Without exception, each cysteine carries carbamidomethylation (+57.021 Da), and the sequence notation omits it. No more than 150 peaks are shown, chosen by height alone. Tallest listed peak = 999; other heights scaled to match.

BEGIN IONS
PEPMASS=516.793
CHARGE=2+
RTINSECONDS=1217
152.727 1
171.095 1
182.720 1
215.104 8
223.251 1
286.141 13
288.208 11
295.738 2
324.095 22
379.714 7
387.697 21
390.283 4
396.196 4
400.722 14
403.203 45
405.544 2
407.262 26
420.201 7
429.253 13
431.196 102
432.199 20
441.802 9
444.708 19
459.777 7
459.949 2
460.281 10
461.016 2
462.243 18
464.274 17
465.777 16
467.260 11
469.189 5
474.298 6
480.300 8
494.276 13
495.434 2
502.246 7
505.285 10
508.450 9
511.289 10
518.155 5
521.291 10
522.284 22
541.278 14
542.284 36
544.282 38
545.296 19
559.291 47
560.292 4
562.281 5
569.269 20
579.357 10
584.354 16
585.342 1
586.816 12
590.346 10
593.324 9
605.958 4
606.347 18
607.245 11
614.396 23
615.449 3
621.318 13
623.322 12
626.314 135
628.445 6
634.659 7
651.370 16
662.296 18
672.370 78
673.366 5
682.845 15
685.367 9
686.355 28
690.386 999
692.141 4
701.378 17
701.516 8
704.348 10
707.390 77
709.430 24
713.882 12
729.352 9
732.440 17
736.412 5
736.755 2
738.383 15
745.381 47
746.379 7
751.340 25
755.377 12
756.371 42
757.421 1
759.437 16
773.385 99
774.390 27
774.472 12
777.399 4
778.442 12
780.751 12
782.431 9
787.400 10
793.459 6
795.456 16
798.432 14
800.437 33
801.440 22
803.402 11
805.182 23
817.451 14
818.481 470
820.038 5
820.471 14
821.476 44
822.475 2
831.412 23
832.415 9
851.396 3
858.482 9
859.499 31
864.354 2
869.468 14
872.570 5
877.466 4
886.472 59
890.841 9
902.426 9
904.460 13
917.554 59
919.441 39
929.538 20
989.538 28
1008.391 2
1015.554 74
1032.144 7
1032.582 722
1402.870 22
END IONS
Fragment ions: y3 407.262; y4 522.284; y5 593.324; y6 690.386; y7 818.481; y8 917.554; b2 215.104; b5 511.289; b6 626.314; b7 773.385; b8 886.472; y6-H2O 672.370; b7-H2O 755.377; b7-NH3 756.371; p 1032.582; internal-PADF 431.196; internal-PADFI 544.282; internal-PADF 13C 432.199; b7 13C 774.390
What it could be:
* DVKPADFIK 99%
PTMs: none
Elemental formula: C48H77N11O14
Calculated mass: 1031.5651 Da
Matched intensity: 65%
Backbone bonds with an ion: 8 of 8
Protein match: 40S ribosomal protein S19-1 (AM587_10011173, A0A0W8BY81)
Location: 17-25
Measured neutral mass: 1031.571 Da

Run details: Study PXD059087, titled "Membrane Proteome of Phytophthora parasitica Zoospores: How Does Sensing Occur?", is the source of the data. The specimen is from Phytophthora nicotianae. Recorded for this sample: material: zoospore flagella membrane fraction; time: zoospore stage; medium: V8 liquid medium, then 2% water agar for 7 days, zoospores released in water; extract: membrane-enriched (Mem-PER), SDS-PAGE gel band in-gel tryptic digest. Cleaved with trypsin. For these measurements the instrument was timsTOF Pro.